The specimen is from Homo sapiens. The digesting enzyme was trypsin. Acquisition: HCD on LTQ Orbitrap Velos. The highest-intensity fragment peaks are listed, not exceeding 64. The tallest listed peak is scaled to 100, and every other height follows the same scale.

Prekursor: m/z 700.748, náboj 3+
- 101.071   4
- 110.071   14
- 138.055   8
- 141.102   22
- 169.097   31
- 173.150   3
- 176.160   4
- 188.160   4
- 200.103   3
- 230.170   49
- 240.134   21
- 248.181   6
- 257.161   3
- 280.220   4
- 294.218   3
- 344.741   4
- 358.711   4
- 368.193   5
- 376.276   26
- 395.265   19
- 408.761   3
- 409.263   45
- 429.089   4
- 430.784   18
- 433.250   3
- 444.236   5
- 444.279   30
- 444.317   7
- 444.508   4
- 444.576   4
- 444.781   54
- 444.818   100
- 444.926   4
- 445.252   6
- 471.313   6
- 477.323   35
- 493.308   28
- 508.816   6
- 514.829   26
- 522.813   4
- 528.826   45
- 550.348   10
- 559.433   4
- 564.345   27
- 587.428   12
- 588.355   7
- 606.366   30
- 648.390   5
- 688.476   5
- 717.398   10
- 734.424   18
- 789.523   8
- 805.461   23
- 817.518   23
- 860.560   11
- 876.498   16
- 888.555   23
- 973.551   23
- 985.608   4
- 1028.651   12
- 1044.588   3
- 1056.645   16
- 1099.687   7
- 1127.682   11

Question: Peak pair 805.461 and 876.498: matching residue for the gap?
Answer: Observed 71.037, residue mass 71.037, matched to alanine (A).

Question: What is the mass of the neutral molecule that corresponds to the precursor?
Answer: 2099.222 Da. Working: subtract the proton mass 1.00728 from the m/z, then multiply by 3.

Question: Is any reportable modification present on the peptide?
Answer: Modified: yes (a TMT 6/10/11-plex tag on the N-terminus, a TMT 6/10/11-plex tag on K1 and a TMT 6/10/11-plex tag on K14).

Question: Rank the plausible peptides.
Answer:
1) [+229.1629]-K[+229.1629]TEAPAAPAAQETK[+229.1629]	99%

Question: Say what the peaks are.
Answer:
| m/z | ion |
|---|---|
| 101.071 | imm Q |
| 141.102 | internal AP-CO |
| 169.097 | internal AP |
| 200.103 | internal AQ |
| 230.170 | tag ion |
| 240.134 | internal APA |
| 294.218 | b1^2+ |
| 344.741 | b2^2+ |
| 358.711 | y4-H2O^2+ |
| 368.193 | internal PAAQ |
| 376.276 | y1 |
| 409.263 | b3^2+ |
| 444.781 | b4^2+ |
| 477.323 | y2 |
| 493.308 | b5^2+ |
| 528.826 | b6^2+ |
| 559.433 | a1 |
| 564.345 | b7^2+ |
| 587.428 | b1 |
| 588.355 | y3-H2O |
| 606.366 | y3 |
| 648.390 | b9^2+ |
| 688.476 | b2 |
| 717.398 | y4-NH3 |
| 734.424 | y4 |
| 789.523 | a3 |
| 805.461 | y5 |
| 817.518 | b3 |
| 860.560 | a4 |
| 876.498 | y6 |
| 888.555 | b4 |
| 973.551 | y7 |
| 985.608 | b5 |
| 1028.651 | a6 |
| 1044.588 | y8 |
| 1056.645 | b6 |
| 1099.687 | a7 |
| 1127.682 | b7 |

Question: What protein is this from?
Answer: Brain acid soluble protein 1 (BASP1, P80723), residues 150 to 163.

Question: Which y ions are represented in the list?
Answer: y1, y2, y3, y4, y5, y6, y7 and y8.

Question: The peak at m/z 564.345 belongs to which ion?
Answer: m/z 564.345, ion b7^2+, the first 7 residues (KTEAPAA), charge 2+.

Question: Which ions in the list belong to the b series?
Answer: b1, b2, b3, b4, b5, b6, b7 and b9.